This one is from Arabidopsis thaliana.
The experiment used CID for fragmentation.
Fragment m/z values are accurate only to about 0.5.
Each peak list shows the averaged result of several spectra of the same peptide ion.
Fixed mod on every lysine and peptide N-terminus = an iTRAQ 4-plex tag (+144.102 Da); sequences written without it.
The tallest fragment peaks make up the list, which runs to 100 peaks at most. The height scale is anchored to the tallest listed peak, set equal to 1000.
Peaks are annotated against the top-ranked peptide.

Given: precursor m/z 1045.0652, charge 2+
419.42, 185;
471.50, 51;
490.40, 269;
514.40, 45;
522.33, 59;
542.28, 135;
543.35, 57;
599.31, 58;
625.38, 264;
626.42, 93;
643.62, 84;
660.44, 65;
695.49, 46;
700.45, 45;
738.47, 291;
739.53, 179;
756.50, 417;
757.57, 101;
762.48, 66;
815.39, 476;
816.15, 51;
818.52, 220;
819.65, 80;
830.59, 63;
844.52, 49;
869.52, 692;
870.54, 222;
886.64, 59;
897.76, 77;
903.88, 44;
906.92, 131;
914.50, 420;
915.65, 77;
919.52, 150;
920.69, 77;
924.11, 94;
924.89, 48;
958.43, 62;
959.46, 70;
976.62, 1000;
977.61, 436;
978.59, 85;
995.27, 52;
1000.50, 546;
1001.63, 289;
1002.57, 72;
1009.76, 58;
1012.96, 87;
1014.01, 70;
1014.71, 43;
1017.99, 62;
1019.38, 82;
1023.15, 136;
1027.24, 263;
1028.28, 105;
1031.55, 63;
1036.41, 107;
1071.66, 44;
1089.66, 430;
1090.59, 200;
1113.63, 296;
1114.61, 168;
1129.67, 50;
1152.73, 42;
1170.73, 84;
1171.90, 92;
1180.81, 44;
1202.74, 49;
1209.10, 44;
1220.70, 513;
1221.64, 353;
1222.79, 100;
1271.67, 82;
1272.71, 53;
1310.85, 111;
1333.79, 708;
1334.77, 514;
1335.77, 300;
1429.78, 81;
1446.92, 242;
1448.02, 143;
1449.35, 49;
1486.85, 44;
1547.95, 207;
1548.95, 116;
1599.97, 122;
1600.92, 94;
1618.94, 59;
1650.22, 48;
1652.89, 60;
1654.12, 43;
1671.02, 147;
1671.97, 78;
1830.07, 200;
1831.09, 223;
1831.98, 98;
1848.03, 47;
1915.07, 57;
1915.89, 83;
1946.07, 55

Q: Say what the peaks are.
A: {"419.42": "y3", "490.40": "y4", "660.44": "y6", "818.52": "y8", "919.52": "y9", "976.62": "y10", "1089.66": "y11", "1220.70": "y12", "1333.79": "y13", "1446.92": "y14", "1547.95": "y15", "1618.94": "y16", "1830.07": "y18", "542.28": "b4", "756.50": "b6", "869.52": "b7", "1000.50": "b8", "1113.63": "b9", "1170.73": "b10", "1271.67": "b11", "1429.78": "b13", "1486.85": "b14", "1599.97": "b15", "1671.02": "b16", "1915.07": "b18", "959.46": "y10-NH3", "1071.66": "y11-H2O", "1202.74": "y12-H2O", "625.38": "b5-H2O", "738.47": "b6-H2O", "1152.73": "b10-H2O", "1310.85": "b12-H2O", "1652.89": "b16-H2O", "514.40": "a4", "1036.41": "parent-H2O++", "543.35": "b4 13C", "757.57": "b6 13C", "819.65": "y8 13C", "870.54": "b7 13C", "920.69": "y9 13C", "977.61": "y10 13C", "1001.63": "b8 13C", "1090.59": "y11 13C", "1114.61": "b9 13C", "1221.64": "y12 13C", "1272.71": "b11 13C", "1334.77": "y13 13C", "1448.02": "y14 13C", "1548.95": "y15 13C", "1671.97": "b16 13C", "1831.09": "y18 13C"}

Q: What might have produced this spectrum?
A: DPNATIIMLGTGTGIAPFR [99%]

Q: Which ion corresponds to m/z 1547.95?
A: The annotation at m/z 1547.95 is y15, which stands for the last 15 residues (TIIMLGTGTGIAPFR), charge 1+.